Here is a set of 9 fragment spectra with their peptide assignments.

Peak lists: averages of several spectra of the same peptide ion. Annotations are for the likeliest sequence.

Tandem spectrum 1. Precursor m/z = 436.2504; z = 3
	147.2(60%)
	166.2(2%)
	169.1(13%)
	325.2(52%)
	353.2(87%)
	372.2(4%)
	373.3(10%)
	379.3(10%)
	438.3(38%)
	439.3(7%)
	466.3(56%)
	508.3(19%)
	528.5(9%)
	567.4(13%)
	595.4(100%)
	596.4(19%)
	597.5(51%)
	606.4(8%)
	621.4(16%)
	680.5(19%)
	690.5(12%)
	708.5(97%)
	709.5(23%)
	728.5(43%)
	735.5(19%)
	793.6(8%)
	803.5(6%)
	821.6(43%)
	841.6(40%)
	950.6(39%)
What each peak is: 147.2 y1; 373.3 y3; 438.3 a5; 466.3 b5; 597.5 y11^2+; 680.5 a7; 690.5 b7-H2O; 708.5 b7; 709.5 b7 isotope; 728.5 y6; 793.6 a8; 803.5 b8-H2O; 821.6 b8; 841.6 y7
Candidate: ISGAHIEIIEPK
Reliability: very strong
Calculated monoisotopic mass: 1305.7293 Da | Explained intensity: 55%

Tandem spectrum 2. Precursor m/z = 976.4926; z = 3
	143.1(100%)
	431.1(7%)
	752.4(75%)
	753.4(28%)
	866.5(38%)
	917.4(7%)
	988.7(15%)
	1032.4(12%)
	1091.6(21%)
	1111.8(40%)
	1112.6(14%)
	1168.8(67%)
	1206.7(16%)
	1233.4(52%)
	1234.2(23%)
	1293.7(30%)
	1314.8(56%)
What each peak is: 143.1 a2; 752.4 y7; 753.4 y7 isotope; 866.5 y16-H2O^2+; 917.4 b8-NH3; 988.7 y18-H2O^2+; 1032.4 b18^2+; 1091.6 y10; 1111.8 y20^2+; 1168.8 y21^2+; 1206.7 y11; 1233.4 y22^2+; 1293.7 y12; 1314.8 y23^2+
Candidate: GLEYENVEEDLTNKSDLLLASNPVHK
Reliability: strong
Calculated monoisotopic mass: 2926.4560 Da | Explained intensity: 93%

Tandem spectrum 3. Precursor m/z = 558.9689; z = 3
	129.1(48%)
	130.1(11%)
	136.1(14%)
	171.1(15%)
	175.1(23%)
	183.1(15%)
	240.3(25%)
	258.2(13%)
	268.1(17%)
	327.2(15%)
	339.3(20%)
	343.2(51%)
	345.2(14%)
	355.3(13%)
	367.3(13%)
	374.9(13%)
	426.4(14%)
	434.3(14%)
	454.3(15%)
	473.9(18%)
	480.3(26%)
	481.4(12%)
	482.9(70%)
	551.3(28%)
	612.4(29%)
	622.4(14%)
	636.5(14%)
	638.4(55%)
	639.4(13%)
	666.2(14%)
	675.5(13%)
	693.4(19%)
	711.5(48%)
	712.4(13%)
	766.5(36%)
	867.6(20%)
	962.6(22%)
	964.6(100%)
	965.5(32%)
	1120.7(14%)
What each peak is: 175.1 y1; 240.3 b2-H2O; 258.2 b2; 327.2 b3-H2O; 343.2 y3; 345.2 b3; 355.3 y10^3+; 434.3 y8^2+; 480.3 y4; 482.9 y9^2+; 551.3 y5; 612.4 b6; 638.4 y6; 639.4 y6 isotope; 666.2 y13^2+; 693.4 b7-H2O; 711.5 b7; 712.4 b7 isotope; 766.5 y7; 867.6 y8; 964.6 y9; 965.5 y9 isotope; 1120.7 y11
Candidate: KESPLGVPTQSAHPAR
Reliability: very strong
Calculated monoisotopic mass: 1673.8849 Da | Explained intensity: 70%

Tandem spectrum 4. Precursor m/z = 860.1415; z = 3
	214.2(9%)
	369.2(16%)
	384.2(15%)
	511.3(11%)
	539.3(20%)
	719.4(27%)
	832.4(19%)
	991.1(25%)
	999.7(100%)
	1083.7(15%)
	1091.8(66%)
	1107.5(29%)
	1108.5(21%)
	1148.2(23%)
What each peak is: 369.2 a4; 539.3 y15^3+; 719.4 y7; 832.4 y8; 999.7 y19^2+; 1091.8 y21^2+; 1107.5 y10; 1108.5 y10 isotope; 1148.2 y22^2+
Candidate: GLLLALAQIAANANHFQLAADSLSR
Reliability: strong
Calculated monoisotopic mass: 2577.4027 Da | Explained intensity: 81%

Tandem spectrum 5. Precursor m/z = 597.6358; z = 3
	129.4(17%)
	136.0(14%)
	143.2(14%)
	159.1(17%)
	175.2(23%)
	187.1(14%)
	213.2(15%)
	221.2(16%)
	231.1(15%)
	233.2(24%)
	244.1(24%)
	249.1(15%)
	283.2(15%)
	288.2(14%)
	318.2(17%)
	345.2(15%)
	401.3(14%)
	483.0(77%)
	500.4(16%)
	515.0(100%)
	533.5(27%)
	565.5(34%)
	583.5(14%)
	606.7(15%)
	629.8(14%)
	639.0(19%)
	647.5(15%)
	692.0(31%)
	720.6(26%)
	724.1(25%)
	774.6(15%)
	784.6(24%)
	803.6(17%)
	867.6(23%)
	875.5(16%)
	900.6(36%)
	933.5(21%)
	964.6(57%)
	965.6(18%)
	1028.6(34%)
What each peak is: 175.2 y1; 244.1 b3; 288.2 y2; 345.2 b4; 401.3 y3; 483.0 y12^3+; 500.4 y4; 515.0 y8^2+; 565.5 y9^2+; 639.0 y10^2+; 647.5 y5; 724.1 y12^2+; 774.6 y13^2+; 784.6 y6; 867.6 y15^2+; 1028.6 y8
Candidate: GGETGIFTPM[Oxidation]HM[Oxidation]VLLR
Reliability: very strong
Calculated monoisotopic mass: 1789.8855 Da | Explained intensity: 49%

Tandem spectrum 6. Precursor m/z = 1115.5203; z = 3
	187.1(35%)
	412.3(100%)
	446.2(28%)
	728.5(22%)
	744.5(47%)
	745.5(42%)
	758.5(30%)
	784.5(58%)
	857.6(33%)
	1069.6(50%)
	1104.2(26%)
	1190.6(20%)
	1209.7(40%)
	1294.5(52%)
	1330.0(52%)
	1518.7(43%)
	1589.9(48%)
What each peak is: 412.3 y4; 744.5 b16-H2O^2+ or y21^3+; 758.5 b8; 784.5 y7; 857.6 b9; 1069.6 y9; 1294.5 y25^2+; 1330.0 y26^2+; 1518.7 y14; 1589.9 y15
Candidate: GAIMDAQAVADAC[Carbamidomethyl]SSGHIAGYGGDVWFPQPAPK
Reliability: strong
Calculated monoisotopic mass: 3343.5390 Da | Explained intensity: 71%

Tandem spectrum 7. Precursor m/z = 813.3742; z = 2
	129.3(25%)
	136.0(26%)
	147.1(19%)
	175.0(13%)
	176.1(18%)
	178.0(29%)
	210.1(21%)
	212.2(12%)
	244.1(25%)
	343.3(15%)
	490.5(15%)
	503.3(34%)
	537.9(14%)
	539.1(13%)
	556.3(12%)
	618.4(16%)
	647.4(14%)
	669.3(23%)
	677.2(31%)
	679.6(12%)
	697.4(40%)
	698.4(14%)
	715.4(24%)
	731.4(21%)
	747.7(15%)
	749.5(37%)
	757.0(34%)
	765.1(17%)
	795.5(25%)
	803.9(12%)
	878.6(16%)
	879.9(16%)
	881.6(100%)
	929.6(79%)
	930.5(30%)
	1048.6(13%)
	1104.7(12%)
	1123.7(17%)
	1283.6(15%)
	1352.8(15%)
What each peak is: 147.1 y1; 343.3 y3; 503.3 b5 or y4; 618.4 y5; 677.2 y13^2+; 697.4 b7; 698.4 b7 isotope; 731.4 y6; 757.0 y14^2+; 929.6 y8; 930.5 y8 isotope; 1048.6 y9-H2O; 1123.7 y10; 1283.6 b12; 1352.8 y13
Candidate: IC[Carbamidomethyl]GDGGHPTIDC[Carbamidomethyl]PVK
Reliability: very strong
Calculated monoisotopic mass: 1624.7338 Da | Explained intensity: 42%

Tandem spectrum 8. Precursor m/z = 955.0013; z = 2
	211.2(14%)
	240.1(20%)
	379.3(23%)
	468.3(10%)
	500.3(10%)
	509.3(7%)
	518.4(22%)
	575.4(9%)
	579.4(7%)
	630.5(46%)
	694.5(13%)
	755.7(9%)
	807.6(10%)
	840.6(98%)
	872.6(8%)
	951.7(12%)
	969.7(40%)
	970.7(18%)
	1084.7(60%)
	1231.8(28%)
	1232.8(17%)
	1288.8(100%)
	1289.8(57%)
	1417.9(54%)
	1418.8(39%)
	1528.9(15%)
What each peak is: 500.3 y5-NH3; 630.5 y6; 807.6 b7-H2O; 840.6 y8; 951.7 y9-H2O; 969.7 y9; 970.7 y9 isotope; 1084.7 y10; 1231.8 y11; 1232.8 y11 isotope; 1288.8 y12; 1289.8 y12 isotope; 1417.9 y13; 1418.8 y13 isotope; 1528.9 y14-NH3
Candidate: ISYQEGFDEPIIGSILK
Reliability: strong
Calculated monoisotopic mass: 1907.9880 Da | Explained intensity: 81%

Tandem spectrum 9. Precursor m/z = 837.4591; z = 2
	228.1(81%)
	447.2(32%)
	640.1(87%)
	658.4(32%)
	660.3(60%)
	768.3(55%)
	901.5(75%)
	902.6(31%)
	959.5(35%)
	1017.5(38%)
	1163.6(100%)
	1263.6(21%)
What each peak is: 228.1 b3; 658.4 b7; 660.3 y6; 901.5 y8; 902.6 y8 isotope; 1163.6 y10
Candidate: GLGSPVFDKLEAELAK
Reliability: strong
Calculated monoisotopic mass: 1672.9036 Da | Explained intensity: 59%

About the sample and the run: Species of origin: Zea mays. Fragment ions were generated by HCD. Low-resolution MS/MS; allow 0.5 m/z on fragment masses.